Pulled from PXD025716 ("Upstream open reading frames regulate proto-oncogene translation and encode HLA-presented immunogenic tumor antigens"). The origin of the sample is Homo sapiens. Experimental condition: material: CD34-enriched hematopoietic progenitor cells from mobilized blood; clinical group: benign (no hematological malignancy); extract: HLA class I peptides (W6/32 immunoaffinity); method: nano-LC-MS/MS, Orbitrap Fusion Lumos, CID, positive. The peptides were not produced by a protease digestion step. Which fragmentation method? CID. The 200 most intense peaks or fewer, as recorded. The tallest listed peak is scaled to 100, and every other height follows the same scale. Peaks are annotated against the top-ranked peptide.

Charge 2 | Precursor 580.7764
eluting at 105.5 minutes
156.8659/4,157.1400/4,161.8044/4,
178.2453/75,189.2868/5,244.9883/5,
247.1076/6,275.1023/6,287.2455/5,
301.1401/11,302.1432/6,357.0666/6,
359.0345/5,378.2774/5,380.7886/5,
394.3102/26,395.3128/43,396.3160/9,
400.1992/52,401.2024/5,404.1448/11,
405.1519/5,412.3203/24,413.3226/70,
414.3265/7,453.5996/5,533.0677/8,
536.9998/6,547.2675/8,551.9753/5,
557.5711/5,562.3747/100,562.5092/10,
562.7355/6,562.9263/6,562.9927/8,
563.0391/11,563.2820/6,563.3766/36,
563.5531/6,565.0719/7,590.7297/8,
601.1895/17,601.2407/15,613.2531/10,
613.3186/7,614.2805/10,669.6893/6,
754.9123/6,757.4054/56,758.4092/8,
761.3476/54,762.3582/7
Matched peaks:
a2	247.1076
b2	275.1023
y3	400.1992
y3 13C	401.2024
b3	404.1448
b3 13C	405.1519
y4	547.2675
b5	614.2805
y6	757.4054
y6 13C	758.4092
b6	761.3476
Putative peptide: (-17.03)-QYEPLFHML
ID confidence: firm
Mods: cyclisation to pyroglutamate on the N-terminus
Error: +0.9 ppm
Intensity explained: 26%
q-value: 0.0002
Species: Homo sapiens
Residues whose order the peaks leave open: Q1-Y2, P4-L5, H7-L9